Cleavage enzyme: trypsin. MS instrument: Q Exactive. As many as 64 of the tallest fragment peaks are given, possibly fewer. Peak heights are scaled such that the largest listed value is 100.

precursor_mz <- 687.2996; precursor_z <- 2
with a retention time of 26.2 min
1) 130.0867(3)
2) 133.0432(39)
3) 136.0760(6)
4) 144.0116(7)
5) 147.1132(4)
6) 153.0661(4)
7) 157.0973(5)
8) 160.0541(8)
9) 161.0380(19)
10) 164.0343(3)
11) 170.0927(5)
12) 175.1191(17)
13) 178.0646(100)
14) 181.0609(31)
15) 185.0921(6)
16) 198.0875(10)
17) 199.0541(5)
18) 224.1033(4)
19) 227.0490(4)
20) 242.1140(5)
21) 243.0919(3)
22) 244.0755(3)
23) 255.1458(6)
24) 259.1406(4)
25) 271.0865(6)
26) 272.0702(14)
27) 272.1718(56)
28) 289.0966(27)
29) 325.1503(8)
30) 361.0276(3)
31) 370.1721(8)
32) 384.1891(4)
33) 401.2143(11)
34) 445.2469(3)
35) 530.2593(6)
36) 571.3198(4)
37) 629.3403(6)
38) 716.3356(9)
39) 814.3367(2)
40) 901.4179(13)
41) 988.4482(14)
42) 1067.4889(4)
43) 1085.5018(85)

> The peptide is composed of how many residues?
It has 11 residues.

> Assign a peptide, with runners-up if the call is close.
C(cam)QPSGQWEEPR (confidence 99%)

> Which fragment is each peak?
* 133.0432 = a1
* 157.0973 = int. PS-CO
* 175.1191 = y1
* 185.0921 = int. PS
* 224.1033 = int. PSG-H2O
* 242.1140 = int. PSG
* 255.1458 = y2-NH3
* 271.0865 = b2-H2O
* 272.0702 = b2-NH3
* 272.1718 = y2
* 289.0966 = b2
* 370.1721 = int. QPSG
* 384.1891 = y3-NH3
* 401.2143 = y3
* 530.2593 = y4
* 716.3356 = y5
* 901.4179 = y7
* 988.4482 = y8
* 1067.4889 = y9-H2O
* 1085.5018 = y9